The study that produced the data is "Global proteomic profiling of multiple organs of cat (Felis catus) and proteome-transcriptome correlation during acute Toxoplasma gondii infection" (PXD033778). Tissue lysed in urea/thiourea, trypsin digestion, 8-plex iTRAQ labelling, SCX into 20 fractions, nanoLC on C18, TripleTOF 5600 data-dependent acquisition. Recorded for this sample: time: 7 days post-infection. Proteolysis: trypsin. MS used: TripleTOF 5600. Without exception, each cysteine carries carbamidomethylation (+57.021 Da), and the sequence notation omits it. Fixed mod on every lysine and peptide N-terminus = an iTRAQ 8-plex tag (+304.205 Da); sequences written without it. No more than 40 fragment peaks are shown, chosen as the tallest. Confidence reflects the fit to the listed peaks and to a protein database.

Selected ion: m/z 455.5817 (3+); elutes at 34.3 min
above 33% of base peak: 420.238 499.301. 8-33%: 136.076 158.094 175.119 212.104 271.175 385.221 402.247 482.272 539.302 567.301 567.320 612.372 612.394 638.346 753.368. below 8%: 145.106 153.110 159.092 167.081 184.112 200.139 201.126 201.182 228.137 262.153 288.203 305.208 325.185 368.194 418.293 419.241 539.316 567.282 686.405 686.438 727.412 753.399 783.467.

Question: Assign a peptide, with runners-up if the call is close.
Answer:
1. DFADIPNLR: 0.99

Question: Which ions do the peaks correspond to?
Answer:
y1-NH3+	158.09
y1+	175.12
int PN	212.10
y2-NH3+	271.18
y2+	288.20
int IPN	325.19
y3-NH3+	385.22
y3+	402.25
b1+	420.24
y4-NH3+	482.27
y4+	499.30
a2+	539.32
b2+	567.30
y5+	612.37
b3+	638.35
y6+	727.41
b4+	753.37